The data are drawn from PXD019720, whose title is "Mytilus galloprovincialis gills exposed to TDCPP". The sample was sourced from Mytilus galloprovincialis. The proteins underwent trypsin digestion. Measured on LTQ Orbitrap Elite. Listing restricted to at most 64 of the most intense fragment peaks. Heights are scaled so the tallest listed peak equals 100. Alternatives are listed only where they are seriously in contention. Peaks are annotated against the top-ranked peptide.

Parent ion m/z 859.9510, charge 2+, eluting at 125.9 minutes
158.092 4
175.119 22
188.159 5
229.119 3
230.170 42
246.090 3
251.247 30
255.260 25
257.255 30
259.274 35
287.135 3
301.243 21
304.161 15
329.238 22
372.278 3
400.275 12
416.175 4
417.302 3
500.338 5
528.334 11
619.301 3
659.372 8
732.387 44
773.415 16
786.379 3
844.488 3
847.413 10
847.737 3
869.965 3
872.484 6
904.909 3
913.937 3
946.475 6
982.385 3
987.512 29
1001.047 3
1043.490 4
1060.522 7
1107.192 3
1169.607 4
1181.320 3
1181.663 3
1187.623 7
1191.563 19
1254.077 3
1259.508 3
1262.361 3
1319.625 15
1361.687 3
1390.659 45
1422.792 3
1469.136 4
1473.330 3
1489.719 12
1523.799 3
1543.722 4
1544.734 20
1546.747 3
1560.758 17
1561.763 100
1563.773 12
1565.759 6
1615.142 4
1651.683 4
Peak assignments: 175.119 -> y1 +R | 304.161 -> y2 +E | 619.301 -> y5 +SVE | 732.387 -> y6 +L | 847.413 -> y7 +D | 946.475 -> y8 +V | 1060.522 -> y9 +N | 1191.563 -> y10 +M | 1319.625 -> y11 +Q | 1390.659 -> y12 +A | 329.238 -> b1 +[TMT6plex]-V | 400.275 -> b2 +A | 528.334 -> b3 +Q | 659.372 -> b4 +M | 773.415 -> b5 +N | 872.484 -> b6 +V | 987.512 -> b7 +D | 1187.623 -> b9 +LS | 158.092 -> y1-NH3 | 287.135 -> y2-NH3 | 416.175 -> y3-NH3 | 1043.490 -> y9-NH3 | 1169.607 -> b9-H2O | 301.243 -> a1 | 372.278 -> a2 | 500.338 -> a3 | 844.488 -> a6 | 229.119 -> int. DL | 246.090 -> int. MN | 230.170 -> cleaved tag
Hits:
1) [TMT6plex]-VAQMNVDLSVEER, probability 0.99
Modified residues: a TMT 6/10/11-plex tag on the N-terminus
Monoisotopic mass: 1717.8872 Da
Error: +0.2 ppm
Matched intensity: 52%
Bonds covered: 11 of 12
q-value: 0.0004
Protein: 14-3-3 protein epsilon (MGAL_10B038779, A0A8B6GKK5)
Stretches of unproven order: V10-E11